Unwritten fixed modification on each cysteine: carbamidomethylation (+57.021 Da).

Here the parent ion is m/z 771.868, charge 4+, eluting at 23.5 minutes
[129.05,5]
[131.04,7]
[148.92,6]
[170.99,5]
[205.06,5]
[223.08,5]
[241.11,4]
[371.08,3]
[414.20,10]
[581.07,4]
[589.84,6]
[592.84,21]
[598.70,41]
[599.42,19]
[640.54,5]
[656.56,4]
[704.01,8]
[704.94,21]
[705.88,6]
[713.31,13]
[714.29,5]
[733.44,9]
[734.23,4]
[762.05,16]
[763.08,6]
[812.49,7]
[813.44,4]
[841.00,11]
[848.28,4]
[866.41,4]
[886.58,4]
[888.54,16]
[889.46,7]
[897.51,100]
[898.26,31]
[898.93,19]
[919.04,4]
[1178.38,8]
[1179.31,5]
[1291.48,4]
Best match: GDTGPP[Oxidation]GPQGLQGLP[Oxidation]GTGGPP[Oxidation]GENGKP[Oxidation]GEP[Oxidation]GPK
How sure: weak
Precursor neutral mass: 3083.443 Da
Identified fragments:
  414.20 y4+
  713.31 y7+
  898.26 y9+
  656.56 y13++
  704.94 y14++
  733.44 y15++
  762.05 y16++
  812.49 y17++
  841.00 y18++
  897.51 y19++
  598.70 y19+++
  886.58 y28+++
  919.04 y29+++
  1178.38 b13+
  1291.48 b14+
  129.05 y1-H2O+
  888.54 y19-H2O++
  592.84 y19-H2O+++
  714.29 y7+ M+1
  1179.31 b13+ M+1

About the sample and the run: This sample is of Homo sapiens origin. Conditions of this sample: material: frozen kidney biopsy tissue; extract: IgG co-immunoprecipitation (protein G beads). Proteolytic enzyme: trypsin. Setup: Orbitrap Fusion Lumos, HCD. Fragment m/z values are accurate only to about 0.5.